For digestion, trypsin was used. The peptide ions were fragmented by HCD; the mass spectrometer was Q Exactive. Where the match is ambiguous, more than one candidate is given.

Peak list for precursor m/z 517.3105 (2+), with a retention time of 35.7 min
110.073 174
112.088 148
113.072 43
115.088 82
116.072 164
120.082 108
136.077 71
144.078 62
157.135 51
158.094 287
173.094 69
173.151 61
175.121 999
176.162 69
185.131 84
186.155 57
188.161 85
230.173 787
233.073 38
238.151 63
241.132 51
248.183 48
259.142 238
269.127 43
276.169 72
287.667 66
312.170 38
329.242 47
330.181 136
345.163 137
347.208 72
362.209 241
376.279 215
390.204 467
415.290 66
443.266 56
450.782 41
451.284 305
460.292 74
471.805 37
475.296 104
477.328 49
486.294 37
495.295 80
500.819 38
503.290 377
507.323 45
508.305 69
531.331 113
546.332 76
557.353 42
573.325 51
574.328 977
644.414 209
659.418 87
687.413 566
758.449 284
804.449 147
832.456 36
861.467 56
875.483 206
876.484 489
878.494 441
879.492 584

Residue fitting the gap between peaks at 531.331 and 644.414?
The gap equals 113.083 and corresponds to leucine or isoleucine (L/I), which has a residue mass of 113.084.

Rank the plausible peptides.
(+229.16)-C(+57.02)LALATR (99%)

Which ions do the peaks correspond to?
112.088 [Imm-R-NH3], 157.135 [internal-LA-CO], 158.094 [y1-NH3], 173.094 [internal-AT], 175.121 [y1], 185.131 [internal-LA], 230.173 [whole tag], 259.142 [y2-NH3], 276.169 [y2], 330.181 [y3-NH3], 347.208 [y3], 362.209 [a1], 390.204 [b1], 443.266 [y4-NH3], 460.292 [y4], 475.296 [a2], 503.290 [b2], 508.305 [precursor-H2O++], 531.331 [y5], 546.332 [a3], 574.328 [b3], 644.414 [y6], 659.418 [a4], 687.413 [b4], 758.449 [b5]

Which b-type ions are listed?
b1, b2, b3, b4 and b5.

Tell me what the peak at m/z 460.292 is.
The ion y4 gives the peak at m/z 460.292; it corresponds to the last 4 residues (LATR), charge 1+.